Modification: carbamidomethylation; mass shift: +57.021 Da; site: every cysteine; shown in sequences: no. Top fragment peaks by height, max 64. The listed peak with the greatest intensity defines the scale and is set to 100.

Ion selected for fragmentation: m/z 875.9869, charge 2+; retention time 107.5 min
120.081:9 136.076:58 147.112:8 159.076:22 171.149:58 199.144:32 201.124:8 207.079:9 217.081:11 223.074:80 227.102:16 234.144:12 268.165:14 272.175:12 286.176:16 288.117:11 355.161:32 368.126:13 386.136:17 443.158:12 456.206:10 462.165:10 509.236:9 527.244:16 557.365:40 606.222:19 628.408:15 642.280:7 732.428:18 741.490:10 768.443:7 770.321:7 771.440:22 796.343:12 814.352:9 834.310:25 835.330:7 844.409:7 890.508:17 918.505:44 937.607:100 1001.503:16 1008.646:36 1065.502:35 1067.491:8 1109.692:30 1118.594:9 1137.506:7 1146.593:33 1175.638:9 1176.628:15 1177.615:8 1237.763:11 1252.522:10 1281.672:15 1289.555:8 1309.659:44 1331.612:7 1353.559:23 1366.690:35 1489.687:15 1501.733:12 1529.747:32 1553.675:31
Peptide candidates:
#1 TDAPEQTAPVLAPLLSK	99%
Modifications: none
Calculated monoisotopic mass: 1749.9513 Da
Precursor mass error: +4.6 ppm
Bonds covered: 11 of 16
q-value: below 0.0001
Source protein: ProQ/FinO domain-containing protein (pRL120358, Q1M4A2)
Species: Rhizobium johnstonii
Observed mass: 1749.959 Da
Stretches of unproven order: T1-D2, P4-E5, P9-V10, P13-L15
Fragment assignments: 937.607 [y9], 557.365 [y5], 1008.646 [y10], 355.161 [int PEQ], 1109.692 [y11], 732.428 [y14^2], 527.244 [int PEQTA], 628.408 [y6], 268.165 [int APV], 234.144 [y2], 796.343 [b8-18], 217.081 [b2], 1237.763 [y12], 288.117 [b3], 741.490 [y7], 456.206 [int PEQT], 814.352 [b8], 147.112 [y1], 642.280 [b6]
Further peaks fit a co-eluting peptide: VVSLTDRFPMYGYM[Oxidation]G (2+, m/z 876.41): 199.144 [b2], 223.074 [y2], 286.176 [b3], 386.136 [y3], 443.158 [y4], 606.222 [y5], 771.440 [b7], 834.310 [y7], 918.505 [b8], 1146.593 [b10], 1309.659 [b11], 1353.559 [y11], 1366.690 [b12], 1529.747 [b13], 1553.675 [y13]

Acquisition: Peptides were produced with trypsin as the protease. Instrument: Orbitrap Exploris 480; fragmentation: HCD.